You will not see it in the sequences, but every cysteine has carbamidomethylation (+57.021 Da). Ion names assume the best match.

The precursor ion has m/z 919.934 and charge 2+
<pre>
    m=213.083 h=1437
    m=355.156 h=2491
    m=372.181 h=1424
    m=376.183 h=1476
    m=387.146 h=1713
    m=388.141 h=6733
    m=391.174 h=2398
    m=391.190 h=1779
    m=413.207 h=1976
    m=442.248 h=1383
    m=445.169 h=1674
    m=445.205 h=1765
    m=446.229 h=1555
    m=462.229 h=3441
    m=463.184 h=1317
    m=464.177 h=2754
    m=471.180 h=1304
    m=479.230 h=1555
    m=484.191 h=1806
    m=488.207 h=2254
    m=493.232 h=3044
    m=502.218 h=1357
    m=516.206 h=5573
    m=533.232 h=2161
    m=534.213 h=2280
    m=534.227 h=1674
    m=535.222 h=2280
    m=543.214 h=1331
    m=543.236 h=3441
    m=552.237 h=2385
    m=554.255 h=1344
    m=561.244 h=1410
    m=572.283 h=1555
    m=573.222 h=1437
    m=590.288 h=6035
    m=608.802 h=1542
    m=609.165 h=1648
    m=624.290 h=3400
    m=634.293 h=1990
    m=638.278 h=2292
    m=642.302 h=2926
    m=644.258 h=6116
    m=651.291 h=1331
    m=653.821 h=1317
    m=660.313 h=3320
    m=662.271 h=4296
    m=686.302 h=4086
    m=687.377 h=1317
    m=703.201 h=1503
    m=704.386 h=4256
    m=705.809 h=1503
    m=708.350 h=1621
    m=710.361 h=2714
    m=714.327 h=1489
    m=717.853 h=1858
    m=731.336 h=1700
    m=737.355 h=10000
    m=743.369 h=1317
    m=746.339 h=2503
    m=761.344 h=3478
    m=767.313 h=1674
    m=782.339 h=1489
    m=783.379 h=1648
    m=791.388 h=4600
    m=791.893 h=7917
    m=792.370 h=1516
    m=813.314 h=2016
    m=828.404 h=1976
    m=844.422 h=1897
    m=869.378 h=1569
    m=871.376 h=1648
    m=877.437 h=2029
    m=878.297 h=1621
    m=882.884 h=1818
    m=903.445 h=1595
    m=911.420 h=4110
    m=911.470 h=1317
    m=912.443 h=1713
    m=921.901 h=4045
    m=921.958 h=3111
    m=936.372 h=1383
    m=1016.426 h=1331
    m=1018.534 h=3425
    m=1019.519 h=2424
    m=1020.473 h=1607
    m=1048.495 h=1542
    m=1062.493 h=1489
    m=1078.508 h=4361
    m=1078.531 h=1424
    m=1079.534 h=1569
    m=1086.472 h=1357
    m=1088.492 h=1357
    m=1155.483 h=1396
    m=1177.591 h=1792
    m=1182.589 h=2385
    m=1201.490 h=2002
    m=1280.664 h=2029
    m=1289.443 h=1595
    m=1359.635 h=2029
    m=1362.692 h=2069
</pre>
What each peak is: 388.141 = b(3)-H2O | 445.169 = b(4)-H2O | 445.205 = y(3)-NH3 | 462.229 = y(3) | 463.184 = b(4) | 516.206 = b(5)-H2O | 534.213 = b(5) | 572.283 = y(4)-H2O | 590.288 = y(4) | 644.258 = b(6)-H2O | 662.271 = b(6) | 708.350 = y(12)-H2O++ | 737.355 = y(5) | 761.344 = b(7) | 911.420 = prec-NH3++ | 1078.531 = y(8) | 1079.534 = y(8) 13C | 1177.591 = y(9) | 1359.635 = b(12)-H2O
Proposed peptides:
- EEFGAQVNNLFQWEK	0.99
Modifications: none | Monoisotopic mass: 1837.8635 Da | Intensity explained: 28% | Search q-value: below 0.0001 | Observed mass: 1837.853 Da

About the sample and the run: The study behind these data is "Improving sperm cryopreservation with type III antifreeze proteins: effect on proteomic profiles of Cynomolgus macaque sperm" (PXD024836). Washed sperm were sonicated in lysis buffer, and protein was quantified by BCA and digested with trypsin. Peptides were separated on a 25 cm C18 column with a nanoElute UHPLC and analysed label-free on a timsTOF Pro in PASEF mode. The sample: organism: Macaca fascicularis; material: sperm. Proteins were proteolysed with trypsin. Instrument for these spectra: timsTOF Pro.